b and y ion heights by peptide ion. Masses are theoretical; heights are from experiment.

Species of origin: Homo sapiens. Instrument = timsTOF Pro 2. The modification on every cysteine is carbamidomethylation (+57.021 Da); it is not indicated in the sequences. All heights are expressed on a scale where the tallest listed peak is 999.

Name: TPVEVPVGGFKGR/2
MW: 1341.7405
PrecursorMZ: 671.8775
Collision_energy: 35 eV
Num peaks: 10
298.176 743 b3
427.219 279 b4
526.287 790 b5
621.347 511 y6
720.415 534 y7
817.468 999 y8
916.536 116 y9
1045.579 151 y10
1144.647 116 y11
1168.636 267 b12

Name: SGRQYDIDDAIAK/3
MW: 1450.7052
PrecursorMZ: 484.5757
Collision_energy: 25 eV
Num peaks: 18
218.150 147 y2
296.646 237 b5++
301.162 203 b3
331.234 593 y3
354.159 536 b6++
402.271 333 y4
429.220 113 b4
517.298 457 y5
525.728 237 b9++
592.284 440 b5
632.325 931 y6
654.333 73 y11++
707.311 999 b6
745.409 299 y7
860.436 451 y8
935.422 56 b8
1050.449 186 b9
1121.486 68 b10

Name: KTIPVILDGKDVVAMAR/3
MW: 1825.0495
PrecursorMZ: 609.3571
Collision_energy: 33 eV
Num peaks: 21
343.234 157 b3
377.197 514 y3
448.234 942 y4
473.761 143 y9++
531.274 400 y10++
539.355 328 b5
547.302 742 y5
587.816 328 y11++
640.385 642 b12++
644.358 999 y12++
646.370 157 y6
693.892 428 y13++
742.419 485 y14++
761.397 414 y7
826.476 157 b16++
889.492 157 y8
946.514 414 y9
1061.541 757 y10
1174.625 528 y11
1287.709 371 y12
1386.777 342 y13

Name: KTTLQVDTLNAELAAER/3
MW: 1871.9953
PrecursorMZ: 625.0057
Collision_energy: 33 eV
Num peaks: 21
280.164 563 y5++
286.674 123 b5++
304.162 251 y2
375.199 195 y3
444.245 400 b8++
446.236 476 y4
557.809 236 b10++
559.320 733 y5
572.340 67 b5
593.327 435 b11++
671.409 51 b6
688.362 999 y6
759.400 374 y7
786.436 174 b7
873.442 451 y8
887.483 333 b8
986.527 215 y9
1000.567 312 b9
1114.610 138 b10
1202.601 215 y11
1314.690 56 b12

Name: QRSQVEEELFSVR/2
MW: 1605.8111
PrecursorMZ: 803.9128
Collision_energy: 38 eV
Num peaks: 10
361.219 389 y3
508.288 888 y4
621.372 407 y5
750.414 999 y6
879.457 185 y7
986.454 407 b8
1008.500 462 y8
1099.538 185 b9
1322.659 389 y11
1432.707 278 b12

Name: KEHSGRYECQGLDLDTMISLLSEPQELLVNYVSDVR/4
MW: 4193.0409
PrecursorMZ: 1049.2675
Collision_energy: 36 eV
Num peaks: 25
274.187 641 y2
389.214 999 y3
476.246 810 y4
476.248 568 y8++
575.315 263 y5
589.332 231 y10++
723.333 116 b12++
738.378 273 y6
766.409 116 y13++
830.931 463 y14++
837.389 725 b14++
852.421 116 y7
874.447 747 y15++
951.489 463 y8
987.531 137 y17++
1064.573 579 y9
1067.488 105 b18++
1153.109 105 y20++
1167.546 294 b20++
1177.658 242 y10
1267.604 368 b22++
1306.700 463 y11
1332.126 116 b23++
1434.759 105 y12
1531.812 400 y13

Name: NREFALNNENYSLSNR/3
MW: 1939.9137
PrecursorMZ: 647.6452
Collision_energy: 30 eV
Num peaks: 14
376.194 638 y3
489.278 531 y4
544.760 999 b9++
547.262 542 b4
576.310 574 y5
618.299 393 b5
683.313 244 b11++
731.383 128 b6
739.373 468 y6
845.426 106 b7
853.416 319 y7
1096.502 383 y9
1202.555 117 b10
1210.545 128 y10